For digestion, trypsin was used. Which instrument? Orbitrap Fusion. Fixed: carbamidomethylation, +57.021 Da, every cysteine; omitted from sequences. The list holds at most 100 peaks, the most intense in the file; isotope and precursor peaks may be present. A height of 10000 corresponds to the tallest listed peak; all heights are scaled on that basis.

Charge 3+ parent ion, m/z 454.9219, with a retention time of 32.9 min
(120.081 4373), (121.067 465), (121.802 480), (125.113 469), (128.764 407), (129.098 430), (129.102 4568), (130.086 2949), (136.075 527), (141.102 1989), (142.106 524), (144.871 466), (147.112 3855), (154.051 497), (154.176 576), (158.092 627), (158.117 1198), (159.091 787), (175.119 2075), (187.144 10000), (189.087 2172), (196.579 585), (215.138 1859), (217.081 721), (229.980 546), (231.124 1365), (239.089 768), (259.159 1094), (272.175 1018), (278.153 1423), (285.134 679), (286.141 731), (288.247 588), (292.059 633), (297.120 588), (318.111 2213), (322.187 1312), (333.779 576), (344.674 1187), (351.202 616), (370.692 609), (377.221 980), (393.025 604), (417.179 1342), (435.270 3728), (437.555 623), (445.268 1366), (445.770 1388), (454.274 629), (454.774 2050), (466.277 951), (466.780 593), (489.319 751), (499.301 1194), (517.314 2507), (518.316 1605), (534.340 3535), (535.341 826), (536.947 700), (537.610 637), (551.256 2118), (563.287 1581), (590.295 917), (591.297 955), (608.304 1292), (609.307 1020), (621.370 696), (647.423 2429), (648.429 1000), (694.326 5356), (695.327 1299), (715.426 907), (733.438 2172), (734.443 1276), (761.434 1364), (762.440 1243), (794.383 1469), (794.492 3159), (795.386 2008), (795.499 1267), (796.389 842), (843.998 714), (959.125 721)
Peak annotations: y1 +R at 175.119, y2 +F at 322.187, y3 +L at 435.270, y4 +V at 534.340, y5 +L at 647.423, y6 +F at 794.492, y7^2 +H at 466.277, b2 +SE at 217.081, b5^2 +SKH at 285.134, y1-17 at 158.092, y4-17 at 517.314, y4-17^2 at 259.159, b5-18 at 551.256, a2 at 189.087, Imm-F at 120.081, y7^2+i at 466.780, y4-17+i at 518.316, y4+i at 535.341, y5+i at 648.429, y6+i at 795.499
Ranking: {"SESKHFLVLFR": "99%"}
Calculated monoisotopic mass: 1361.7456 Da | Intensity explained: 31% | Backbone bonds with an ion: 8 of 10